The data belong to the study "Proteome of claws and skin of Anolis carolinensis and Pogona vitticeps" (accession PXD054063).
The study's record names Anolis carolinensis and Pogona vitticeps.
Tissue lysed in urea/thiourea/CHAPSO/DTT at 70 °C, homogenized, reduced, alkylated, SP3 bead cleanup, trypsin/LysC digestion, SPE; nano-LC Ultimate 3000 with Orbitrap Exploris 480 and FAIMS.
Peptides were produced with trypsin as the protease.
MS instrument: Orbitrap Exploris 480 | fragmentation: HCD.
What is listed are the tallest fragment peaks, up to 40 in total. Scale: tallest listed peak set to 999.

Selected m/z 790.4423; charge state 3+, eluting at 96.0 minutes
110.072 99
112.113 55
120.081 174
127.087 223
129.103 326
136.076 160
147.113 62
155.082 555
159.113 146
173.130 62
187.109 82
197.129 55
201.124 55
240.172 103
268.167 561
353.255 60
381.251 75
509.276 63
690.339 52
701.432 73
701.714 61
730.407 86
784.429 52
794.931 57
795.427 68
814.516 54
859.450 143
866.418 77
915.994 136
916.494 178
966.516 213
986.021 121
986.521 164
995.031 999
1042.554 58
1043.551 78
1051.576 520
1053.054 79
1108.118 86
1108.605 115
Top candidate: [Delta:H(2)C(2)]-AGLLGTLEEMRDDKLAQLITR
Match confidence: 85%
Other possibilities: anything else (confidence 15%)
PTMs: an acetaldehyde adduct on the N-terminus
Share of listed intensity explained: 72%
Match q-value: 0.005
Measured neutral mass: 2368.305 Da
Order not shown by the fragments: A1-G2, M10-K14, A16-R21
Annotation: y17(2+) = 995.03; b3 = 268.17; b2 = 155.08; y18(2+) = 1051.58; a2 = 127.09; y16(2+) = 966.52; y15(2+)+i = 916.49; y17-NH3(2+) = 986.52; y14(2+) = 859.45; y15(2+) = 915.99; y17-H2O(2+) = 986.02; a3 = 240.17; y12(2+) = 730.41; y19(2+) = 1108.12; b4 = 381.25; y6 = 701.43; y13(2+)+i = 795.43; a4 = 353.26; y18-H2O(2+) = 1042.55; y13(2+) = 794.93; y7 = 814.52; p-H2O(3+) = 784.43